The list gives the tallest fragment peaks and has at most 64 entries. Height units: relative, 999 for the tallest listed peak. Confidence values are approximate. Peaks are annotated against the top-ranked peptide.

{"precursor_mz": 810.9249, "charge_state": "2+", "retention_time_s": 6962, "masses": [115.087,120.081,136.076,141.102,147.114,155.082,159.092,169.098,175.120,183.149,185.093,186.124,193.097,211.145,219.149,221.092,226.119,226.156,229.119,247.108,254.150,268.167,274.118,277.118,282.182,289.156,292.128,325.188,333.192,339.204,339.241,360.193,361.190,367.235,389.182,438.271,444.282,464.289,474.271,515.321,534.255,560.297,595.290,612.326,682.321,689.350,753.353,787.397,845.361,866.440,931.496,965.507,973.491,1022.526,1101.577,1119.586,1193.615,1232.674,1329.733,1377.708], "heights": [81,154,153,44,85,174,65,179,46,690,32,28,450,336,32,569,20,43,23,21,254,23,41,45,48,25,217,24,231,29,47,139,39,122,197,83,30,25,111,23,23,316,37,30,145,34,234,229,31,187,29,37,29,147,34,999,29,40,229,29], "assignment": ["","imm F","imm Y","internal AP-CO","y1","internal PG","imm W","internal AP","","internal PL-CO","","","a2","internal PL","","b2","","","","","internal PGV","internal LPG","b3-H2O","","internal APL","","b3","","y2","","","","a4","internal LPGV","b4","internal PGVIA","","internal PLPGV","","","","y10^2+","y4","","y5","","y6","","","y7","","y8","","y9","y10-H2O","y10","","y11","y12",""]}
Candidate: GYAPLPGVIASFDWK 99%
Molecular formula: C79H113N17O20
Theoretical neutral mass: 1619.8348 Da
Precursor error: +0.3 ppm
Bonds covered: 12 of 14
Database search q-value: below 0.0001
Protein: GNAT family N-acetyltransferase (Pden_2129, A1B3X7)
Organism: Paracoccus denitrificans
Order not shown by the fragments: G1-Y2, F12-D13

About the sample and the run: The material is from Paracoccus denitrificans PD1222. Conditions of this sample: strain: PD1222; material: cells; time: mid-exponential phase; extract: SDS lysate, tryptic peptides (SP3). Digestion enzyme: trypsin. The instrument in this experiment was Q Exactive.